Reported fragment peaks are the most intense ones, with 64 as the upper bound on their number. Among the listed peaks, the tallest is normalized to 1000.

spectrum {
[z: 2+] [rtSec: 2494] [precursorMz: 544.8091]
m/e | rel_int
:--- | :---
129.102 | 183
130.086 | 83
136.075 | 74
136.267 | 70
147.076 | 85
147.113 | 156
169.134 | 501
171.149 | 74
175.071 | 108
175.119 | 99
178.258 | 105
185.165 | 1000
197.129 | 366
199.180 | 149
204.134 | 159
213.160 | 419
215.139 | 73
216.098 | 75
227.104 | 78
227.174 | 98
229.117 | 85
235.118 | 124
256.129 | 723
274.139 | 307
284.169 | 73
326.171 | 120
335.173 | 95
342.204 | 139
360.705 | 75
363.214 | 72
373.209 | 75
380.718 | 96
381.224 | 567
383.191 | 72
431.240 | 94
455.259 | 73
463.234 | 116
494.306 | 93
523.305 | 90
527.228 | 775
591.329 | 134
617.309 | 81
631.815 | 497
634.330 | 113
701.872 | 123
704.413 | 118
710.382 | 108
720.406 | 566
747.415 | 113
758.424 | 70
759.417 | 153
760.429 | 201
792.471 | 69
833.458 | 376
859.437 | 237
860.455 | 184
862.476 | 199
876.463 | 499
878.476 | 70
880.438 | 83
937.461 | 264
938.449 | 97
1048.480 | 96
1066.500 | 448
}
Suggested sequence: LVELK(+43.01)QMGK
Estimated probability: 90%
Mods: carbamylation on K5
Molecular formula: C47H85N13O14S
Calculated mass: 1087.6060 Da
Explained intensity: 27%
Bonds covered: 7 of 8
Protein: Pyruvate dehydrogenase protein X component, mitochondrial (Pdhx, Q8BKZ9)
Position in protein: 219-227
Taxon: Mus musculus
Measured neutral mass: 1087.604 Da
Order not fixed by the main ion series: L1-V2
Matched peaks: 129.102 (y(1)-H2O), 130.086 (y(1)-NH3), 147.113 (y(1)), 185.165 (a(2)), 204.134 (y(2)), 213.160 (b(2)), 335.173 (y(3)), 342.204 (b(3)), 463.234 (y(4)), 617.309 (y(5)-NH3), 634.330 (y(5)), 747.415 (y(6)), 859.437 (y(7)-NH3), 876.463 (y(7))

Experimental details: Taxonomy: Mus musculus. Sample details: material: kidney; time: adult; extract: 80S ribosome (monosome) proteins. Proteins were digested with trypsin. Instrument: Orbitrap Fusion Lumos, HCD.